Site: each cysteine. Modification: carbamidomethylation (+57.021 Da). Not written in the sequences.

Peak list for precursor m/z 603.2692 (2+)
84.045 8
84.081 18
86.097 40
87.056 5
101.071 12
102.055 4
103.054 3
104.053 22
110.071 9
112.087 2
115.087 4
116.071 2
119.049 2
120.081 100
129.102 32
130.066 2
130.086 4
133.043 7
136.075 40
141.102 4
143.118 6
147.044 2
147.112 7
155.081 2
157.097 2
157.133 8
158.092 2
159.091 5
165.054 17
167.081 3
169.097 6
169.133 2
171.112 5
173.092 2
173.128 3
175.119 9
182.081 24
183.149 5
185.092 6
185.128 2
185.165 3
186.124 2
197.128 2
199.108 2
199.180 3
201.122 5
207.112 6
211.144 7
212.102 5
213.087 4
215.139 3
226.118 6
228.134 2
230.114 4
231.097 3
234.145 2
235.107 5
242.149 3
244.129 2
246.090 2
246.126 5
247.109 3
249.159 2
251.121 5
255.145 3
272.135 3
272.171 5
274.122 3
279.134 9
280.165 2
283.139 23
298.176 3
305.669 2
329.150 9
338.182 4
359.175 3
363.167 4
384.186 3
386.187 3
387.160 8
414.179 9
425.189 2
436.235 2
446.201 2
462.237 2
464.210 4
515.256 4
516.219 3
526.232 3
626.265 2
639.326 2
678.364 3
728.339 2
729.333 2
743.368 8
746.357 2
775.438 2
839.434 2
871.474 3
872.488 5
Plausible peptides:
- YAQTPANMFY	medium
Measured neutral mass: 1204.524 Da
Fragment matches: 84.045 = imm. Q-NH3 | 87.056 = imm. N | 101.071 = imm. Q | 104.053 = imm. M | 120.081 = imm. F | 136.075 = imm. Y | 182.081 = y1 | 207.112 = a2 | 235.107 = b2 | 283.139 = int(PAN) | 329.150 = y2 | 363.167 = b3 | 384.186 = int(TPAN) | 414.179 = int(PANM) | 446.201 = b4-H2O | 464.210 = b4 | 728.339 = b7-H2O | 746.357 = b7

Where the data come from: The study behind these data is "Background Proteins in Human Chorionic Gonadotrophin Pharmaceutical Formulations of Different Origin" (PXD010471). Sampled organism(s): Homo sapiens. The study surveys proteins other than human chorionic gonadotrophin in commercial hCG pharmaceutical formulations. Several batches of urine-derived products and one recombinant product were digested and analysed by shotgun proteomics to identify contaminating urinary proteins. The proteins underwent trypsin digestion. Fragment spectra were generated by HCD and measured on Q Exactive.